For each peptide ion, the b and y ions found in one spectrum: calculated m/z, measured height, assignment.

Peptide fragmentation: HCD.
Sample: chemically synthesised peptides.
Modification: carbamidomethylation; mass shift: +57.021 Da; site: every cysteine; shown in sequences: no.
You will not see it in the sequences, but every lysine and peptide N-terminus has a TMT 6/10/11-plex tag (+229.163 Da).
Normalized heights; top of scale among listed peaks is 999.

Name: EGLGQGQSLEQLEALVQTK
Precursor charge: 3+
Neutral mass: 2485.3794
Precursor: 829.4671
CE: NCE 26
ProductMz     Abund     label
  303.195        18      y3++
  359.213        54       b1+
  376.276       714       y1+
  416.234        36       b2+
  477.323       785       y2+
  529.318       232       b3+
  586.340        89       b4+
  605.382       999       y3+
  704.450       785       y4+
  714.398       357       b5+
  771.420       125       b6+
  817.534       303       y5+
//

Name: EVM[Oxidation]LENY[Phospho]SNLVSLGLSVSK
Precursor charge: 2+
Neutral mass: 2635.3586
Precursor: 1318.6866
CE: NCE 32
ProductMz     Abund     label
  359.213       370       b1+
  376.276       420       y1+
  458.281       380       b2+
  463.308       599       y2+
  562.376       210       y3+
  605.317       240       b3+
  649.408       430       y4+
  718.401       200       b4+
  762.492       140       y5+
  819.514       719       y6+
  847.443       250       b5+
  932.598       260       y7+
  961.486        90       b6+
 1019.630       999       y8+
 1118.698       260       y9+
 1204.516        90       b7+
 1231.782       120      y10+
 1345.825        70      y11+
 1405.591        40       b9+
 1432.857       130      y12+
 1518.675       130      b10+
 1617.743       200      b11+
 1675.887        60      y13+
 1789.930       110      y14+
//

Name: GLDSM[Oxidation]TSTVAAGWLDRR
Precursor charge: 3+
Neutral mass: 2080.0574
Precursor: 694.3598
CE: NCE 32
ProductMz     Abund     label
  166.114       999      y2++
  175.119       440       y1+
  223.627        17      y3++
  287.192       119       b1+
  331.220       322       y2+
  400.276        85       b2+
  401.720        68      y6++
  437.238        34      y7++
  446.247        51       y3+
  472.757        68      y8++
  515.303       423       b3+
  522.291        68      y9++
  559.331        17       y4+
  572.815        85     y10++
  602.335       237       b4+
  616.331       237     y11++
  666.855        68     y12++
  749.370       102       b5+
  783.888        17     y14++
  802.432        51       y6+
  850.418        51       b6+
  873.469       135       y7+
  937.450        51       b7+
  944.506        85       y8+
 1038.497        34       b8+
 1144.622        51      y10+
//

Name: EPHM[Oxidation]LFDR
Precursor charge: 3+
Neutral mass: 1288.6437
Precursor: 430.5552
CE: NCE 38
ProductMz     Abund     label
  175.119       629       y1+
  290.146        90       y2+
  297.166       709      b3++
  359.213       999       b1+
  370.684       100      b4++
  417.700        40      y6++
  427.226        10      b5++
  437.214       310       y3+
  456.266       679       b2+
  466.226        20      y7++
  550.298       420       y4+
  593.324       170       b3+
  697.334        50       y5+
//

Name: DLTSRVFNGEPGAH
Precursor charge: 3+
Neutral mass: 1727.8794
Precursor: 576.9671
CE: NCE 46
ProductMz     Abund     label
  156.077       999       y1+
  227.114        80       y2+
  284.135        30       y3+
  345.197       220       b1+
  381.188        40       y4+
  401.735        30      b5++
  451.269        10      b6++
  458.281        50       b2+
  524.803        10      b7++
  559.329        50       b3+
  581.825        30      b8++
  610.335        40      b9++
  646.361        20       b4+
  674.857        70     b10++
  723.383        30     b11++
  751.894        30     b12++
//

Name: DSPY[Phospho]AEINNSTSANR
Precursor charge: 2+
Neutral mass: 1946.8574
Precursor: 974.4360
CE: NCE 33
ProductMz     Abund     label
  175.119       240       y1+
  289.162        50       y2+
  345.197       949       b1+
  360.199        50       y3+
  432.229       999       b2+
  447.231        70       y4+
  548.279        90       y5+
  635.311        70       y6+
  749.354        80       y7+
  772.312        60       b4+
  843.349        60       b5+
  863.397       150       y8+
  972.391       180       b6+
  976.481       190       y9+
 1085.475       110       b7+
 1105.523        60      y10+
 1176.560        70      y11+
 1199.518        50       b8+
 1313.561        50       b9+
 1516.643       450      y13+
 1603.675       260      y14+
 1773.753        50      b14+
//